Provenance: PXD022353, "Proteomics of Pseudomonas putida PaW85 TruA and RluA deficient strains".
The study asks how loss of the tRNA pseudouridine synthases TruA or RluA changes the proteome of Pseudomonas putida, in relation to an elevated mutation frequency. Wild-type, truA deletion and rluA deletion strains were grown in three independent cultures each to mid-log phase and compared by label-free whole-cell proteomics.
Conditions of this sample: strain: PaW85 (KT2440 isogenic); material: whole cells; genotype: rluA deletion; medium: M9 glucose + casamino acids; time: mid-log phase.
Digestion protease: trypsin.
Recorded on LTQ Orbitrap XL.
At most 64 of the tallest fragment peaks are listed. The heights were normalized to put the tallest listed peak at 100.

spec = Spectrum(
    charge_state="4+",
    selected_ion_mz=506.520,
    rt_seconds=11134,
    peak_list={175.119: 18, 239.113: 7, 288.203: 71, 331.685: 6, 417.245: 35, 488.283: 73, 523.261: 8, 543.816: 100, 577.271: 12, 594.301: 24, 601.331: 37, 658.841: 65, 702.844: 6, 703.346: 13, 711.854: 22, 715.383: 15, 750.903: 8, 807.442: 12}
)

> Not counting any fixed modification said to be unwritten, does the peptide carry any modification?
No.

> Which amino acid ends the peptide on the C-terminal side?
R, arginine.

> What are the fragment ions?
y1+ +R (175.12), y2+ +L (288.20), y3+ +E (417.25), y4+ +A (488.28), y9++ (543.82), y10++ +D (601.33), y11++ +D (658.84), y12++ +L (715.38), y13++ +A (750.90), y14++ +L (807.44), b5+ (523.26), b6+ +A (594.30), b13++ (711.85), b6-NH3+ (577.27), b13-H2O++ (702.84), b13-NH3++ (703.35), int(TH) (239.11)

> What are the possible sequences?
GNTHLALDDIRESIAELR (very strong)

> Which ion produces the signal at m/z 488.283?
m/z 488.283: y4+, the last 4 residues (AELR), charge 1+.